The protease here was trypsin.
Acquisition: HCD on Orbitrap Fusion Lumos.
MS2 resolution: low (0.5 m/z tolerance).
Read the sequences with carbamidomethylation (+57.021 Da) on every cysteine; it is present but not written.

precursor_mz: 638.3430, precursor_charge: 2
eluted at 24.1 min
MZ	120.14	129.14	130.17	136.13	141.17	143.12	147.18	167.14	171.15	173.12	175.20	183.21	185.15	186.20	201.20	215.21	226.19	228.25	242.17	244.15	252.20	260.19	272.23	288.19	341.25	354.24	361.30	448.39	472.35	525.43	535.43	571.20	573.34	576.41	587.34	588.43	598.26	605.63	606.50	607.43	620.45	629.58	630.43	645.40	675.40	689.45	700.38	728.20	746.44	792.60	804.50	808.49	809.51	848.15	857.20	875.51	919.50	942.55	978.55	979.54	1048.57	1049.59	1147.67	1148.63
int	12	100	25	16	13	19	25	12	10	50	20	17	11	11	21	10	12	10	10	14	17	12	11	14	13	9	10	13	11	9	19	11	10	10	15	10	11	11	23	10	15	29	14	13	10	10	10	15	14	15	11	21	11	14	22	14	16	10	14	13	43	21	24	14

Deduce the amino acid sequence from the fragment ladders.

Neutral mass 1274.671 Da (precursor m/z 638.3430, 2+).

y series, read from the C-terminus, beginning at water plus a proton (19.018):
y1 147.18: +128.16 = K/Q
y2 260.19: +113.01 = L/I
y3 361.30: +101.11 = T
y4 448.39: +87.09 = S
y5 576.41: +128.02 = K/Q
y6 689.45: +113.04 = L/I
y7 804.50: +115.05 = D
y8 919.50: +115.00 = D
y9 1048.57: +129.07 = E
y10 1147.67: +99.10 = V
From the last y ion to the intact peptide (MH+): 128.01 = K/Q

The b series is read from the N-terminus and starts from a proton (1.007):
b2 228.25: +227.24 = possibly A + R, or K/Q + V, or L/I + N (order not shown)
b4 472.35: +244.10 = possibly D + E, or F + P, or L/I + M, or M(+15.99) + P (order not shown)
b5 587.34: +114.99 = D
b6 700.38: +113.04 = L/I

This spectrum was matched to KVEDDIQSTLK, which has a computed mass of 1274.672 Da. The masses do not tell L from I or K from Q, so that choice is not read from the ladders.

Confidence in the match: very high
Identified fragments:
147.18  y1
260.19  y2
361.30  y3
448.39  y4
576.41  y5
689.45  y6
804.50  y7
919.50  y8
1048.57  y9
1147.67  y10
228.25  b2
472.35  b4
587.34  b5
700.38  b6
129.14  y1-18
629.58  prec-18(2+)
1049.59  y9 M+1
1148.63  y10 M+1